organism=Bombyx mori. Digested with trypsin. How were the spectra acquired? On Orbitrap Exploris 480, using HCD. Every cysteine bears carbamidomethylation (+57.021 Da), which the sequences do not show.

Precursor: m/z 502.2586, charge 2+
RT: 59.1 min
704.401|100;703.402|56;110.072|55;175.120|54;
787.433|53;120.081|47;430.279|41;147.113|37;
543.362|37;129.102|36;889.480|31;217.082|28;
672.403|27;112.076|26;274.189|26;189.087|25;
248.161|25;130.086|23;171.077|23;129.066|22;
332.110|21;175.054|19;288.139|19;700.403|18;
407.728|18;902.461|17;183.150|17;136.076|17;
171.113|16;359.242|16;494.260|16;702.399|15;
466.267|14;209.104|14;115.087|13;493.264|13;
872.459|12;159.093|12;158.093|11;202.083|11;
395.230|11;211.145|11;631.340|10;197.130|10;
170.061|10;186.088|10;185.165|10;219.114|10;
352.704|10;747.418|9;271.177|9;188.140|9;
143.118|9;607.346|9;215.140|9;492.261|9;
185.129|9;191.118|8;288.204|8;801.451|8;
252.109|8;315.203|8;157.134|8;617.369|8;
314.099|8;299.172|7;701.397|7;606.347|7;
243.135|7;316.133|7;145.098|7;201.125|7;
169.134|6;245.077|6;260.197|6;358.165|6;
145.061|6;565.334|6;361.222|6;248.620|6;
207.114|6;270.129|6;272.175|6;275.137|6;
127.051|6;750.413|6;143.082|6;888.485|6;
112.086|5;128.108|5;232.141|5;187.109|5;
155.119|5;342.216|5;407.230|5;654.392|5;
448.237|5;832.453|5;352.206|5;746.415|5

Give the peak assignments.
175.120: y1+ | 787.433: y7+ | 430.279: y4+ | 543.362: y5+ | 217.082: b2+ | 672.403: y6+ | 189.087: a2+ | 332.110: b3+ | 902.461: y8+ | 359.242: y3+ | 158.093: y1-NH3+ | 271.177: y2-NH3+ | 288.204: y2+ | 314.099: b3-H2O+ | 112.086: imm R-NH3 | 342.216: y3-NH3+ | 654.392: y6-H2O+

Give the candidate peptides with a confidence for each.
#1 TDDELAALR | secure
Another precursor seems to contribute: IGQPIMSVR (2+), giving 171.113: b2+ | 274.189: y2+ | 299.172: b3+ | 361.222: y3+ | 492.261: y4+ | 702.399: y6+